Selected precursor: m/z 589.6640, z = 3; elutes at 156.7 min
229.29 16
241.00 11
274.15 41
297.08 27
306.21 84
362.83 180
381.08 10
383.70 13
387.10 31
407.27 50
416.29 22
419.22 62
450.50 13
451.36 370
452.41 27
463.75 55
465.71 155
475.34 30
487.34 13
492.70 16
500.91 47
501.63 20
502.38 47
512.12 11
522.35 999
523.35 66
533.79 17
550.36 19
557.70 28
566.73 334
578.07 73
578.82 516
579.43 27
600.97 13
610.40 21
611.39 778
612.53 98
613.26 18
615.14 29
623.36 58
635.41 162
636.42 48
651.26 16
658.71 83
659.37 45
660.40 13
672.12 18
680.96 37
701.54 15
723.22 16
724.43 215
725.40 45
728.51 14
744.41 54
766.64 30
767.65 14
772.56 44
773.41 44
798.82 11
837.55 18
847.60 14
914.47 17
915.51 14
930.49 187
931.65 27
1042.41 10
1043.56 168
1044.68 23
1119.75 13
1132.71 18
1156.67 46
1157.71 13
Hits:
* (+304.21)-EYFWLLC(+57.02)K(+304.21) (confidence 98%)
PTMs: a TMTpro tag on the N-terminus, carbamidomethylation on C7 and a TMTpro tag on K8
Protein match: Ubiquitin carboxyl-terminal hydrolase 34 (USP34, Q70CQ2)
Protein positions: 1733-1740
Organism: Homo sapiens
Order not shown by the fragments: E1-F3
Identified fragments: 306.21 -> y2^2, 362.83 -> y3^2, 419.22 -> y4^2, 451.36 -> y1, 452.41 -> y1 isotope, 465.71 -> b4^2, 522.35 -> b5^2, 578.82 -> b6^2, 611.39 -> y2, 612.53 -> y2 isotope, 724.43 -> y3, 725.40 -> y3 isotope, 744.41 -> b3, 837.55 -> y4, 930.49 -> b4, 931.65 -> b4 isotope, 1043.56 -> b5, 1044.68 -> b5 isotope, 1156.67 -> b6, 1157.71 -> b6 isotope

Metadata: The sample derives from Homo sapiens. Experimental condition: strain: HEK293T; material: cell lysate, soluble fraction after heating; treatment: thermal gradient 42-62 °C (PISA); fraction: 3. The protease used was trypsin. Spectra were recorded on Orbitrap Eclipse using CID fragmentation. Expect fragment mass errors of up to 0.5 m/z.